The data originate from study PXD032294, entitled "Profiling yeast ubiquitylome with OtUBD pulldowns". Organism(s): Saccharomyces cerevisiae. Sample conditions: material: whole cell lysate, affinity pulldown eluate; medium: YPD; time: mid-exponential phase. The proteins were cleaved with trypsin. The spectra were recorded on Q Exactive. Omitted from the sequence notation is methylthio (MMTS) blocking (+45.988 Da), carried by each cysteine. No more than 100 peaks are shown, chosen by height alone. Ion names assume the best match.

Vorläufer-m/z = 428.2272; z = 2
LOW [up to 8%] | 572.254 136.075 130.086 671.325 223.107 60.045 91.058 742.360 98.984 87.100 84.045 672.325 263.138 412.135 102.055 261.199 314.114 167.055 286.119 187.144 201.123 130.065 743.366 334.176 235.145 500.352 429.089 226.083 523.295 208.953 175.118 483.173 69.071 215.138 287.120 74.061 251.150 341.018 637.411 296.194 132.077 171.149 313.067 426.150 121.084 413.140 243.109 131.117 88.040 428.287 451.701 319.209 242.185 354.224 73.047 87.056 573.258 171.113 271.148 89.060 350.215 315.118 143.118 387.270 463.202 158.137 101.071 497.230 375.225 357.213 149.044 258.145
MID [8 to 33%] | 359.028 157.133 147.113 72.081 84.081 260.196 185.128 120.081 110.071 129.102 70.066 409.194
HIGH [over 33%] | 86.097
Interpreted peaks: 147.11: y1 +K; 260.20: y2 +L; 409.19: y3 +C; 572.25: y4 +Y; 671.33: y5 +V; 742.36: y6 +A; 185.13: b2 +LA; 129.10: y1-H2O; 130.09: y1-NH3; 242.19: y2-H2O; 157.13: a2; 143.12: int. AV-CO; 171.11: int. AV; 235.15: int. VY-CO; 263.14: int. VY; 313.07: int. YC; 334.18: int. AVY; 412.14: int. VYC; 426.15: int. YCL; 483.17: int. AVYC; 72.08: immonium V; 84.08: immonium K-NH3; 86.10: immonium L/I; 136.08: immonium Y; 87.10: immonium L/I isotope; 158.14: a2 isotope; 261.20: y2 isotope; 413.14: int. VYC isotope; 573.26: y4 isotope; 672.33: y5 isotope; 743.37: y6 isotope
Proposed peptide: LAVYCLK (prob. 0.99)
Mods: only the fixed ones
Molecular formula: C39H66N8O9S2
Share of listed intensity explained: 64%
Order taken from the database: none